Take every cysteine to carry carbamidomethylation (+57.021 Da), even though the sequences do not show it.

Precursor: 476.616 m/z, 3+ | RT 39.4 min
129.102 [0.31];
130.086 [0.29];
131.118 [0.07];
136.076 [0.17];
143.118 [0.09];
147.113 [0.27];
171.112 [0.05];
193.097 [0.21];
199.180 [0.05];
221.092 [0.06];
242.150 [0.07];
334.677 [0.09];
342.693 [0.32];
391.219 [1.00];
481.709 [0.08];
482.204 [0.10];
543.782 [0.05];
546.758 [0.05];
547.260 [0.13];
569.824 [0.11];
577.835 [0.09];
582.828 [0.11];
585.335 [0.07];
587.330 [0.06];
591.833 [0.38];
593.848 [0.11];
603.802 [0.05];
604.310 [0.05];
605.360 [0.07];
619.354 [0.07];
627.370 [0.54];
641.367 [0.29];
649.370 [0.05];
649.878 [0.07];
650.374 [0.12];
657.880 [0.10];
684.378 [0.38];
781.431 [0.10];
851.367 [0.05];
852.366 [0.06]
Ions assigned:
y1 +K 147.11
y10++ 593.85
y11++ +Q 657.88
b2 +LQ 242.15
b10++ 591.83
b11++ +V 641.37
y1-H2O 129.10
y1-NH3 130.09
y10-NH3++ 585.34
y11-NH3++ 649.37
b10-H2O++ 582.83
Ranking:
#1 LQVERERGITVK [0.90]
Modified residues: none; Elemental formula: C61H110N20O19; Theoretical neutral mass: 1426.8256 Da; Bond coverage: 4 of 11; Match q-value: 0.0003; Source protein: Translation factor GUF1, mitochondrial (GUF1, Q8N442); Position in protein: 108-119; Protein's organism: Homo sapiens; Precursor neutral mass: 1426.826 Da

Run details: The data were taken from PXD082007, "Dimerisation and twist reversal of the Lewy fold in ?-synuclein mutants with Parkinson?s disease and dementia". The analysed material came from Homo sapiens. Recorded for this sample: material: brain; extract: sarkosyl-insoluble fraction; method: label-free LC-MS/MS, Q Exactive Plus. Digestion: trypsin. Frag. method: HCD.